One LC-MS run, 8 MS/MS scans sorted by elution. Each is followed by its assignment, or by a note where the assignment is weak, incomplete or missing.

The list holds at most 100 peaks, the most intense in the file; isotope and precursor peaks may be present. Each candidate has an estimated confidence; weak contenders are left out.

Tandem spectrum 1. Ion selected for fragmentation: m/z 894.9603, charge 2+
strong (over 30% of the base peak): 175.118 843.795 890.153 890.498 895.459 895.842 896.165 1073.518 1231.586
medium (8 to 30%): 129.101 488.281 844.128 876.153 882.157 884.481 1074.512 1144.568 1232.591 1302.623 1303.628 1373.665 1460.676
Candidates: unknown
Observed mass: 1787.906 Da

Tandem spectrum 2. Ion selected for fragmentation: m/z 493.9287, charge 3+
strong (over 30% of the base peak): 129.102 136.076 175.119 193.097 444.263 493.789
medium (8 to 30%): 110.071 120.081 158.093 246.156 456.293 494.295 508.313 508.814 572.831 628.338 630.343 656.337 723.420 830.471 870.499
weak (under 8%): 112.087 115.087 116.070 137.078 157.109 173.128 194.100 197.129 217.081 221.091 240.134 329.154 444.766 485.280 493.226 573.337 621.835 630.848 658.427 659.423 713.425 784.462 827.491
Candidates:
  GYDEKFGARPLAR [0.98]
Precursor error: +0.8 ppm
Explained intensity: 65%
Source protein: ATP-dependent Clp protease ATP-binding subunit clpA (HYPDE_35273, N0BDZ3)
Observed mass: 1478.764 Da
Fragment assignments:
* 112.087 = imm R-NH3
* 120.081 = imm F
* 136.076 = imm Y
* 137.078 = imm Y iso1
* 157.109 = y1-H2O
* 158.093 = y1-NH3
* 175.119 = y1
* 193.097 = a2
* 194.100 = a2 iso1
* 221.091 = b2
* 246.156 = y2
* 444.263 = y8 2+
* 444.766 = y8 2+ iso1
* 456.293 = y4
* 508.313 = y9 2+
* 508.814 = y9 2+ iso1
* 572.831 = y10 2+
* 573.337 = y10 2+ iso1
* 621.835 = y11-NH3 2+
* 630.343 = y11 2+
* 630.848 = y11 2+ iso1
* 723.420 = y7-NH3
* 870.499 = y8-NH3

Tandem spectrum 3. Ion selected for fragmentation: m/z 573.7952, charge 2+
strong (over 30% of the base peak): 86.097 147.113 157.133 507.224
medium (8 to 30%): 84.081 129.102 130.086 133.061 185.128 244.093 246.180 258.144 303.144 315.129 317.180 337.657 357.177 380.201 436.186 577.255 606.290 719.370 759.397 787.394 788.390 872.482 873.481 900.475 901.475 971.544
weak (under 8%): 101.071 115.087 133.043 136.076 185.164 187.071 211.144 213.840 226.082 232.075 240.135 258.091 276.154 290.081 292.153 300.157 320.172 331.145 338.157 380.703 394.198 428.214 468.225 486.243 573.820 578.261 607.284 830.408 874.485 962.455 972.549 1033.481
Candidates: none found
Observed mass: 1145.576 Da

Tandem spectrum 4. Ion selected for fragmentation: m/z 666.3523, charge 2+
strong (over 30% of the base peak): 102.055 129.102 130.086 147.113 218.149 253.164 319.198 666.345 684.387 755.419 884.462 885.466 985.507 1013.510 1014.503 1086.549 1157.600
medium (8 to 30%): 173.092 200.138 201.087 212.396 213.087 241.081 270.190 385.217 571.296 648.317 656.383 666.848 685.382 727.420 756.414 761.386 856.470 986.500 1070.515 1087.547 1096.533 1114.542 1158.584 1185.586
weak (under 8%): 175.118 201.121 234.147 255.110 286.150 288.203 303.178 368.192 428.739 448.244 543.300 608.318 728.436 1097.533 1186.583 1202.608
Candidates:
  LRDWIAEETAK [0.99]
Precursor error: +1.4 ppm
Explained intensity: 83%
Observed mass: 1330.690 Da
Fragment assignments:
* 102.055 = imm E
* 129.102 = y1-H2O
* 130.086 = y1-NH3
* 147.113 = y1
* 173.092 = internal TA
* 200.138 = y2-H2O
* 201.087 = internal AE
* 201.121 = y2-NH3
* 218.149 = y2
* 253.164 = b2-NH3
* 270.190 = b2
* 319.198 = y3
* 368.192 = b3-NH3
* 385.217 = b3
* 448.244 = y4
* 543.300 = a4
* 571.296 = b4
* 648.317 = y6
* 656.383 = a5
* 666.345 = p 2+
* 666.848 = p 2+ iso1
* 684.387 = b5
* 727.420 = a6
* 755.419 = b6
* 856.470 = a7
* 884.462 = b7
* 885.466 = b7 iso1
* 985.507 = a8
* 1013.510 = b8
* 1086.549 = a9
* 1087.547 = a9 iso1
* 1096.533 = b9-H2O
* 1097.533 = b9-H2O iso1
* 1114.542 = b9
* 1157.600 = a10
* 1185.586 = b10
* 1186.583 = b10 iso1

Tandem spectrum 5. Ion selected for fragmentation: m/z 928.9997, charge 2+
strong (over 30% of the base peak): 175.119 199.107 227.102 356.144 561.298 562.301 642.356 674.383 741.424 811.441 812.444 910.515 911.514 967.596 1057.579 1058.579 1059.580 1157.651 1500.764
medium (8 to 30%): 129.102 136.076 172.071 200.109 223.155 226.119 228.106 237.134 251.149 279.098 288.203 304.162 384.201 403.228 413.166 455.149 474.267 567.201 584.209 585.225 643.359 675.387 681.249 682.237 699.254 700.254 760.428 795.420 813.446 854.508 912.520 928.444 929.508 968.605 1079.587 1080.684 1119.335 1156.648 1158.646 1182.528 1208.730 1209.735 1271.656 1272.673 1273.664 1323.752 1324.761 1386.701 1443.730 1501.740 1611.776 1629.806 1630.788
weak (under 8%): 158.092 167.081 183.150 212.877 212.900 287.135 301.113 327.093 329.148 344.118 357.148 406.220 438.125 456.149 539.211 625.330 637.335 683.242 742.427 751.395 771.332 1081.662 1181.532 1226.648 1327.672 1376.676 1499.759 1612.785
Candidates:
  YAGNGADQILIVPQELR [0.99]
Precursor error: +3.0 ppm
Explained intensity: 19%
Source protein: Uncharacterized conserved protein, heparinase superfamily (SAMN04488557_3487, A0A1I7NTV8)
Observed mass: 1855.985 Da
Fragment assignments:
* 136.076 = imm Y
* 158.092 = y1-NH3
* 175.119 = y1
* 288.203 = y2
* 625.330 = y5-NH3
* 642.356 = y5
* 643.359 = y5 iso1
* 741.424 = y6
* 742.427 = y6 iso1
* 854.508 = y7
* 967.596 = y8
* 968.605 = y8 iso1
* 1080.684 = y9
* 1208.730 = y10
* 1209.735 = y10 iso1
* 1323.752 = y11
* 1324.761 = y11 iso1

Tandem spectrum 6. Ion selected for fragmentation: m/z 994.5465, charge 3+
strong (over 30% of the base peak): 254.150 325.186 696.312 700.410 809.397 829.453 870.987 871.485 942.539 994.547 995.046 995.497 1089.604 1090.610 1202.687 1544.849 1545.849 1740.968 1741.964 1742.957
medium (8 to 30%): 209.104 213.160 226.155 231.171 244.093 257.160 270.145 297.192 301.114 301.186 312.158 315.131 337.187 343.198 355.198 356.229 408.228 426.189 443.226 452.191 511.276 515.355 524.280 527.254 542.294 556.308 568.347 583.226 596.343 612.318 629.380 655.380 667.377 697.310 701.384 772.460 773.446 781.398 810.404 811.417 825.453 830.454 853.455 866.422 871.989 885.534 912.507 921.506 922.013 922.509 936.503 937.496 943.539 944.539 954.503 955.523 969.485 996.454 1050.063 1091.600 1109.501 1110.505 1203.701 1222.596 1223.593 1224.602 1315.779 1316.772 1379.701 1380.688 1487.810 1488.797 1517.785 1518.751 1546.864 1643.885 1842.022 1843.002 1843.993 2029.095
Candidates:
  TSVPGVATGLAWTPVGGDILFIEATRAPGK [0.99]
Precursor error: +5.2 ppm
Explained intensity: 54%
Source protein: Lon protease (lon, N0B9R5)
Observed mass: 2980.618 Da
Fragment assignments:
* 254.150 = internal VPG
* 270.145 = b3-H2O
* 301.186 = y3
* 325.186 = internal PGVA
* 343.198 = internal ATGL
* 355.198 = y4-NH3
* 629.380 = y6
* 700.410 = y7
* 829.453 = y8
* 830.454 = y8 iso1
* 870.987 = y17 2+
* 871.485 = y17 2+ iso1
* 871.989 = y17 2+ iso2
* 912.507 = y18-H2O 2+
* 921.506 = y18 2+
* 922.013 = y18 2+ iso1
* 922.509 = y18 2+ iso2
* 936.503 = b11-H2O
* 942.539 = y9
* 943.539 = y9 iso1
* 944.539 = y9 iso2
* 994.547 = p 3+
* 1050.063 = y20 2+
* 1089.604 = y10
* 1090.610 = y10 iso1
* 1202.687 = y11
* 1203.701 = y11 iso1
* 1315.779 = y12
* 1316.772 = y12 iso1
* 1487.810 = y14
* 1544.849 = y15
* 1545.849 = y15 iso1
* 1546.864 = y15 iso2
* 1643.885 = y16
* 1740.968 = y17
* 1741.964 = y17 iso1
* 1742.957 = y17 iso2
* 1842.022 = y18

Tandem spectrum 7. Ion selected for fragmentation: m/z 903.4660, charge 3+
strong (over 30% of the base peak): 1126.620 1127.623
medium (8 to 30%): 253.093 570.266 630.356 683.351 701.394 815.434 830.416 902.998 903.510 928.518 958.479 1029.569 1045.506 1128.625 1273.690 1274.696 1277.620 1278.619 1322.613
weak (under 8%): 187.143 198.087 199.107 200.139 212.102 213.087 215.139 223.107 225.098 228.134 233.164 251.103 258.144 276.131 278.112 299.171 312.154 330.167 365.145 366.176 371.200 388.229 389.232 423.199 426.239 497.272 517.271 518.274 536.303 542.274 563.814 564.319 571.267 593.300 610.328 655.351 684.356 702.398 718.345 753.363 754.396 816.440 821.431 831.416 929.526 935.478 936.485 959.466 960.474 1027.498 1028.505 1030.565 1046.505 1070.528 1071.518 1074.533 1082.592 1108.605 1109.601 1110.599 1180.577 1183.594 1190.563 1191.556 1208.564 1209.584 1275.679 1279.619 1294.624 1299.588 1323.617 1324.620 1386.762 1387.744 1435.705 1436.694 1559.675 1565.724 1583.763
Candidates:
  DHIGFIFQSYNLFPTLNALENVR [0.99]
Precursor error: +0.1 ppm
Explained intensity: 81%
Observed mass: 2707.376 Da
Fragment assignments:
* 187.143 = internal TL-CO
* 199.107 = internal PT
* 200.139 = internal NL-CO
* 212.102 = b4 2+
* 215.139 = internal TL
* 223.107 = internal SY-CO
* 225.098 = a2
* 228.134 = internal NL
* 251.103 = internal SY
* 253.093 = b2
* 276.131 = internal FQ
* 278.112 = internal YN
* 299.171 = internal LNA
* 365.145 = internal SYN
* 366.176 = b3
* 371.200 = y3-NH3
* 388.229 = y3
* 389.232 = y3 iso1
* 423.199 = b4
* 497.272 = internal PTLNA
* 517.271 = y4
* 518.274 = y4 iso1
* 542.274 = a5
* 563.814 = y10 2+
* 564.319 = y10 2+ iso1
* 570.266 = b5
* 571.267 = b5 iso1
* 630.356 = y5
* 655.351 = a6
* 683.351 = b6
* 684.356 = b6 iso1
* 701.394 = y6
* 702.398 = y6 iso1
* 718.345 = b12 2+
* 815.434 = y7
* 816.440 = y7 iso1
* 830.416 = b7
* 831.416 = b7 iso1
* 928.518 = y8
* 929.526 = y8 iso1
* 958.479 = b8
* 1027.498 = b9-H2O
* 1028.505 = b9-H2O iso1
* 1029.569 = y9
* 1030.565 = y9 iso1
* 1045.506 = b9
* 1046.505 = b9 iso1
* 1108.605 = y10-H2O
* 1109.601 = y10-NH3
* 1110.599 = y10-NH3 iso1
* 1126.620 = y10
* 1127.623 = y10 iso1
* 1128.625 = y10 iso2
* 1180.577 = a10
* 1190.563 = b10-H2O
* 1191.556 = b10-H2O iso1
* 1208.564 = b10
* 1209.584 = b21-NH3 2+
* 1273.690 = y11
* 1274.696 = y11 iso1
* 1294.624 = a11
* 1322.613 = b11
* 1323.617 = b11 iso1
* 1324.620 = b11 iso2
* 1386.762 = y12
* 1435.705 = b12
* 1565.724 = b13-NH3

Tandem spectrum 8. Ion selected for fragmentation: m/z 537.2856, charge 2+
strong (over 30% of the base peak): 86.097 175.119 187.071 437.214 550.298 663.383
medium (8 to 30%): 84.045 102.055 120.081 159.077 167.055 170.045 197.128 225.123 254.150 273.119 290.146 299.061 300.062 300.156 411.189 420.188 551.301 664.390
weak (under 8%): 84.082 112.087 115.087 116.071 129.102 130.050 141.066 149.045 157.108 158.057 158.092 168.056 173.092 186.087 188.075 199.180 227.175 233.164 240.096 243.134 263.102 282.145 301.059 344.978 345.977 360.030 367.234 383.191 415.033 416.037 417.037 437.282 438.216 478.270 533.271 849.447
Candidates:
  [-17.0265]-QLGELLFDR [0.99]
Precursor error: +1.2 ppm
Explained intensity: 81%
Observed mass: 1072.557 Da
Fragment assignments:
* 84.045 = a1
* 86.097 = imm L/I
* 102.055 = imm E
* 112.087 = imm R-NH3
* 120.081 = imm F
* 157.108 = y1-H2O
* 158.092 = y1-NH3
* 159.077 = internal GE-CO
* 175.119 = y1
* 187.071 = internal GE
* 188.075 = internal GE iso1
* 197.128 = a2
* 199.180 = internal LL-CO
* 225.123 = b2
* 227.175 = internal LL
* 243.134 = internal EL
* 254.150 = a3
* 263.102 = internal FD
* 273.119 = y2-NH3
* 282.145 = b3
* 290.146 = y2
* 300.156 = internal LGE
* 383.191 = a4
* 411.189 = b4
* 420.188 = y3-NH3
* 437.214 = y3
* 438.216 = y3 iso1
* 533.271 = y4-NH3
* 550.298 = y4
* 551.301 = y4 iso1
* 663.383 = y5
* 664.390 = y5 iso1
* 849.447 = y7

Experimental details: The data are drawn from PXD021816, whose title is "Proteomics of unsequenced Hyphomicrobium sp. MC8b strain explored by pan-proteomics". Species: Hyphomicrobium sp. MC8b. Sample details: strain: MC8b; material: cells; medium: mineral minimal medium; time: exponential phase; genome: PRJEB40967. The protein sample was treated with trypsin for digestion. MS used: Q Exactive HF.